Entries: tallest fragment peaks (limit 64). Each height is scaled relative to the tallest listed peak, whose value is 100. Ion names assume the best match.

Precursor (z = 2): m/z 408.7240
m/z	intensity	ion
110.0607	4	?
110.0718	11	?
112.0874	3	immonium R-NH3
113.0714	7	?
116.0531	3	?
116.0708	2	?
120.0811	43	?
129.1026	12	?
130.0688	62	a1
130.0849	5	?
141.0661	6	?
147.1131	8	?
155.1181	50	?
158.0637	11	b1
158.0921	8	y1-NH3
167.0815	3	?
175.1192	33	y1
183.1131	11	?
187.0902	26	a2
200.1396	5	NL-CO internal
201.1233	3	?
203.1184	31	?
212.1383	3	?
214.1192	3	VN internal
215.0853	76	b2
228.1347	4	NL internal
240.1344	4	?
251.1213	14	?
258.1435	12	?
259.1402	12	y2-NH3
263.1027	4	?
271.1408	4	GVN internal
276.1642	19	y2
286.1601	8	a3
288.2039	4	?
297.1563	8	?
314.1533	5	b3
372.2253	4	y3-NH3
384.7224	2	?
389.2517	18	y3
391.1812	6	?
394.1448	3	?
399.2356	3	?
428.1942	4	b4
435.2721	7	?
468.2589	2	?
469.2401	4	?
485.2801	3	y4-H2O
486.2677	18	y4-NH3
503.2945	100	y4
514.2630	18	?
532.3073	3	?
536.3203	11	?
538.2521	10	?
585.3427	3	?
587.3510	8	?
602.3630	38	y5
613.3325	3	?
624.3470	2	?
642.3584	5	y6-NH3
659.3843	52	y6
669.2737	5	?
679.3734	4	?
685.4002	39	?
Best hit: [Delta:H(2)C(2)]-MGVNLTR
Assignment confidence: fairly confident
Monoisotopic mass: 815.4324 Da | Precursor error: +1.3 ppm | Intensity explained: 58% | Bond coverage: 6 of 6 | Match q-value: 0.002 | Organism: Homo sapiens

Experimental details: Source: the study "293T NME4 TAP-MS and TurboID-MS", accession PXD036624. Species: Homo sapiens. Proteolysis: trypsin. The peptide ions were fragmented by HCD; the mass spectrometer was Q Exactive HF.